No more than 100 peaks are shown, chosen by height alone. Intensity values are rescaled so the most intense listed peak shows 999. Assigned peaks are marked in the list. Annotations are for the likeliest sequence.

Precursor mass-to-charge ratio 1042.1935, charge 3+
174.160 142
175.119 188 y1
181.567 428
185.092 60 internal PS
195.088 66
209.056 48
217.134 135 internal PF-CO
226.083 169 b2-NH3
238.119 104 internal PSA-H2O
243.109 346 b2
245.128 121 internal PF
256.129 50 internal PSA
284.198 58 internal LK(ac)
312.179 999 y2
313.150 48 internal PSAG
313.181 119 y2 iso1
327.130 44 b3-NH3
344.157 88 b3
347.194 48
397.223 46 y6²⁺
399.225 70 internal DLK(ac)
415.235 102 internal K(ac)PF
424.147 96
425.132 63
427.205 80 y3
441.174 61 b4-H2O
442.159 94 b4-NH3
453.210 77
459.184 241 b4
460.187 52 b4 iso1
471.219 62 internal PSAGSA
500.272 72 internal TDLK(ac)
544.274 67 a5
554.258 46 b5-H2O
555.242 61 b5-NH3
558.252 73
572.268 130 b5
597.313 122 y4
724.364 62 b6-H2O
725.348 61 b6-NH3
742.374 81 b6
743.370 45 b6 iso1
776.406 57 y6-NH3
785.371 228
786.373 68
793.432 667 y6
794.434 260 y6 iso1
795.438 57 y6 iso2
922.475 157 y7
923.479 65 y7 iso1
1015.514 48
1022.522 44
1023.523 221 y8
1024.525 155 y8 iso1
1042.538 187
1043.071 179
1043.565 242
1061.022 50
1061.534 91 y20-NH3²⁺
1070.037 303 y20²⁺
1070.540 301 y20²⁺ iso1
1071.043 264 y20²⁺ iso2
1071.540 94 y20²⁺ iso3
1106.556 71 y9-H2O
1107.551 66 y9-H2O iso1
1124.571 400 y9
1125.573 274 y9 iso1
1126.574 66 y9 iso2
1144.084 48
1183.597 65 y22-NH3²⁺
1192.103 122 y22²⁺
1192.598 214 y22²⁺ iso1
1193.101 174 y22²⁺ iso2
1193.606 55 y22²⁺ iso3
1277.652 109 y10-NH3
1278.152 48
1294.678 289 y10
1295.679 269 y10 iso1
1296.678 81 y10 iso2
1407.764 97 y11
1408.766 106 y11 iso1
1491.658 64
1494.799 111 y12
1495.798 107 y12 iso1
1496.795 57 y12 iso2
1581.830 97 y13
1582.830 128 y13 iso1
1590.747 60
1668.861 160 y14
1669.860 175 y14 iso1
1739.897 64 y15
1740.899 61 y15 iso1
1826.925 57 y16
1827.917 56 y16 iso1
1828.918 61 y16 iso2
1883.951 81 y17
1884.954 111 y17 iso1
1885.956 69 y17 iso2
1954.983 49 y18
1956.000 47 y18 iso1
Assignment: NQTDLK(ac)PFPSAGSASSSIK(ac)TTEPVK(ac)DHR
Probability: 90%
Next best: none close
Modifications: acetylation on K6, acetylation on K19 and acetylation on K25 | Molecular formula: C134H214N38O48 | Monoisotopic mass: 3123.5473 Da | Share of listed intensity explained: 82% | From protein: Protein ORM1 (ORM1, P53224) | Species: Saccharomyces cerevisiae | Order taken from the database: N1-Q2, P7-F8, P9-S10, P23-V24

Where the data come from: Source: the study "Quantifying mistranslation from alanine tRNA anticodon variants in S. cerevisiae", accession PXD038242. The sample was obtained from Saccharomyces cerevisiae. Conditions of this sample: material: cells; medium: medium lacking leucine and uracil. Enzymatic digestion was performed using trypsin. The instrument was Orbitrap Eclipse, and the fragmentation method was HCD.